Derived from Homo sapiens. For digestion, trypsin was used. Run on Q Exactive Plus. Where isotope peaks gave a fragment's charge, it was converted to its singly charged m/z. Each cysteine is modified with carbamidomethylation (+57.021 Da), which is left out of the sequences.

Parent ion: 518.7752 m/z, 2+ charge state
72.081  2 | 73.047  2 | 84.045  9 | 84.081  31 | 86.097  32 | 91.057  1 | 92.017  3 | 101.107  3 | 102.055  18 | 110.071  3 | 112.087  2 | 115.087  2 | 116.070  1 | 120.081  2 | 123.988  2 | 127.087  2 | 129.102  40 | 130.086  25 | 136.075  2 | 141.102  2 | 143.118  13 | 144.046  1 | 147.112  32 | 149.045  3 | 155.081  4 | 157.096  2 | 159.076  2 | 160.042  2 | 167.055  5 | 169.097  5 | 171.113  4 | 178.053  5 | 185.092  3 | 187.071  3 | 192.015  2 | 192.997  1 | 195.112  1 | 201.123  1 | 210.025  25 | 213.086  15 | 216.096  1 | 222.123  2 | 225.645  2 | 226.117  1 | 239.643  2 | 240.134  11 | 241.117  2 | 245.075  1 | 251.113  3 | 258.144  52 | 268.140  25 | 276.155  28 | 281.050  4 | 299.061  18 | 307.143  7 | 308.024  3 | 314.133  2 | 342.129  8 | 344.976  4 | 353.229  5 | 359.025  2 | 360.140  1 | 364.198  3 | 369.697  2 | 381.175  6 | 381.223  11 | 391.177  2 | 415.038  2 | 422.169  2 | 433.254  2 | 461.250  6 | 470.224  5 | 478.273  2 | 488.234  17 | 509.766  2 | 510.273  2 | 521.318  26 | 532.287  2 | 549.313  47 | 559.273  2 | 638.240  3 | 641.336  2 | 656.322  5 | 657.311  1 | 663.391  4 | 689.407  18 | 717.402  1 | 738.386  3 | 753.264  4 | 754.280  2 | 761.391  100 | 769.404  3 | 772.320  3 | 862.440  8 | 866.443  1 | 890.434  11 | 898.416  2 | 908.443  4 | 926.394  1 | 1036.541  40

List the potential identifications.
[Gln->pyro-Glu]-QRLPAPDEK (near certain, 99%)

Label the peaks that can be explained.
  147.112 y1
  276.155 y2
  391.177 y3
  488.234 y4
  559.273 y5
  656.322 y6
  769.404 y7
  268.140 b2
  381.223 b3
  478.273 b4
  239.643 b4++
  549.313 b5
  761.391 b7
  890.434 b8
  129.102 y1-H2O
  130.086 y1-NH3
  258.144 y2-H2O
  470.224 y4-H2O
  251.113 b2-NH3
  364.198 b3-NH3
  461.250 b4-NH3
  532.287 b5-NH3
  84.045 a1
  353.229 a3
  521.318 a5
  862.440 a8
  509.766 precursor-H2O++
  1036.541 precursor
  141.102 internal PA-CO
  169.097 internal PA
  185.092 internal PD-CO
  213.086 internal PD
  245.075 internal DE
  342.129 internal PDE
  381.175 internal PAPD
  84.081 immonium K-NH3
  86.097 immonium L/I
  101.107 immonium K
  102.055 immonium E
  112.087 immonium R-NH3